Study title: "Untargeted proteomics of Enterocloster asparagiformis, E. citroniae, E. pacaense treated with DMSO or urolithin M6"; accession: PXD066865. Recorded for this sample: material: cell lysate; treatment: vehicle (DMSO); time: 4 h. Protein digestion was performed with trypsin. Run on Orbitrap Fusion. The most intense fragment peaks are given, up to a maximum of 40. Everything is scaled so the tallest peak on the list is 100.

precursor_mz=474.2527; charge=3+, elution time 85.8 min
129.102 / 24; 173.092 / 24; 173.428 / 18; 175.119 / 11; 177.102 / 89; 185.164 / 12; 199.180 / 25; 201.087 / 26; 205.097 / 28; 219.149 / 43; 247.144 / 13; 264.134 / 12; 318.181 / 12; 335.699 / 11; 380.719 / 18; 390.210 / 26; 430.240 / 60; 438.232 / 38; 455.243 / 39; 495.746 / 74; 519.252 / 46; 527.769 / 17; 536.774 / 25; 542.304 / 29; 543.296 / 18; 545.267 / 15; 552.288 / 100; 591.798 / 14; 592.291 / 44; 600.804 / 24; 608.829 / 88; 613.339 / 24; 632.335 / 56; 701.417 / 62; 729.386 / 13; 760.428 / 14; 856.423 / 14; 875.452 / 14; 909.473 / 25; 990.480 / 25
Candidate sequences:
  GFLLDDKLESQR (very high, 99%)
Calculated mass: 1419.7358 Da
Error: +0.3 ppm
Bond coverage: 10 of 11
Protein: Sugar ABC transporter ATP-binding protein (WMQ36_02015, A0ABV1D022)
Residues: 378-389
Order not shown by the fragments: S10-Q11
Ions assigned: y1 (175.119) | a2 (177.102) | b2 (205.097) | b3 (318.181) | y6²⁺ (380.719) | y3 (390.210) | y7²⁺ (438.232) | y11³⁺ (455.243) | y8²⁺ (495.746) | y4 (519.252) | y9²⁺ (552.288) | y10²⁺ (608.829) | y5 (632.335) | y6 (760.428) | y7 (875.452) | y8 (990.480)